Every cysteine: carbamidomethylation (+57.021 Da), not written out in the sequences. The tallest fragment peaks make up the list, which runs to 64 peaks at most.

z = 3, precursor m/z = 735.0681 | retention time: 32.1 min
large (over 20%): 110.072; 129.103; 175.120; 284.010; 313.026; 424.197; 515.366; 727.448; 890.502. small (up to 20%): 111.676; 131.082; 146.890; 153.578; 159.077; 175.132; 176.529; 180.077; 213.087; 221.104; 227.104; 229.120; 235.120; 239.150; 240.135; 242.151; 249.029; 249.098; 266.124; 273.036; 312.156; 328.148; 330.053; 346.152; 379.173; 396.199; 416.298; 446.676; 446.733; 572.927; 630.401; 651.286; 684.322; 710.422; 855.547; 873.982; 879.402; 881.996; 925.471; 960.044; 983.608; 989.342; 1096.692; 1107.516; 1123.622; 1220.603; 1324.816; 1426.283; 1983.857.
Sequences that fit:
1. SAQHPETQLDLQKPDVIKR (99%)
Mods: none | Bonds covered: 11 of 18 | From protein: Centrosomal protein of 85 kDa (CEP85, Q6P2H3) | Protein positions: 710-728 | Neutral mass: 2202.182 Da | Order not shown by the fragments: S1-A2, Q3-H4, P5-Q8, L9-D10, I17-K18
Assignments:
175.120: y1
416.298: y3
515.366: y4
630.401: y5
727.448: y6
855.547: y7
983.608: y8
1096.692: y9
1324.816: y11
890.502: y15++
159.077: b2
424.197: b4
879.402: b8
1107.516: b10
1220.603: b11
710.422: y6-NH3
881.996: y15-NH3++
131.082: a2
213.087: int. PD
227.104: int. PE
229.120: int. LD
235.120: int. HP
242.151: int. QL
266.124: int. QH
312.156: int. PDV
684.322: int. PETQLD
110.072: H immonium

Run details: In terms of species, the sample is from Homo sapiens. Spectra were acquired by HCD fragmentation.